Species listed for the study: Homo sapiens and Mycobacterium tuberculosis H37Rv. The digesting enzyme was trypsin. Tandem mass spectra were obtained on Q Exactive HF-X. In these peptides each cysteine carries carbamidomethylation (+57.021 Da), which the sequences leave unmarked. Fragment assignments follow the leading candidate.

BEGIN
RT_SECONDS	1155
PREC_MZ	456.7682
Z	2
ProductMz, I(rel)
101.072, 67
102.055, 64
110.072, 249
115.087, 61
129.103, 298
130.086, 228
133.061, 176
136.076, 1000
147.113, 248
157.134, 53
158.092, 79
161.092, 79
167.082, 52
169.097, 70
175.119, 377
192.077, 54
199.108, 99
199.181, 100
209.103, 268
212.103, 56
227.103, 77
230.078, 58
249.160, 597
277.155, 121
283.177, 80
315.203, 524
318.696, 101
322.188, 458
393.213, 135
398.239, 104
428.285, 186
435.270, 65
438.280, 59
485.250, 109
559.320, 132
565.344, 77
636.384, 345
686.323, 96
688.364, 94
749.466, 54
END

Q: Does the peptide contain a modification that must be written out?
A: No, nothing to report.

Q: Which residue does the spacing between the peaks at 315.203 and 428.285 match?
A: The gap amounts to 113.082; the matching residue is leucine or isoleucine (L/I) at residue mass 113.084.

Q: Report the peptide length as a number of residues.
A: Number of residues: 8.

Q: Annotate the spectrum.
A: {"147.11": "y1", "315.20": "y3", "428.29": "y4", "565.34": "y5", "283.18": "y5++", "636.38": "y6", "318.70": "y6++", "749.47": "y7", "277.16": "b2", "485.25": "b4", "129.10": "y1-H2O", "130.09": "y1-NH3", "249.16": "a2", "169.10": "int(PA)", "209.10": "int(AH)", "322.19": "int(IAH)", "435.27": "int(IAHL)", "110.07": "imm. H", "136.08": "imm. Y"}

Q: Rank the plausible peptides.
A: YIAHLPAK
Certainty: 99%
Other contenders: none close

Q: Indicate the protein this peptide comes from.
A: GDP-polyphosphate phosphotransferase (ppk2, O05877, Mycobacterium tuberculosis), residues 112 to 119.

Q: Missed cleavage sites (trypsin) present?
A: No.

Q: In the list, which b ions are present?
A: b2 and b4.

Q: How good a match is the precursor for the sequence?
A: Using the theoretical m/z of 456.7687, one obtains an error of -1.1 ppm.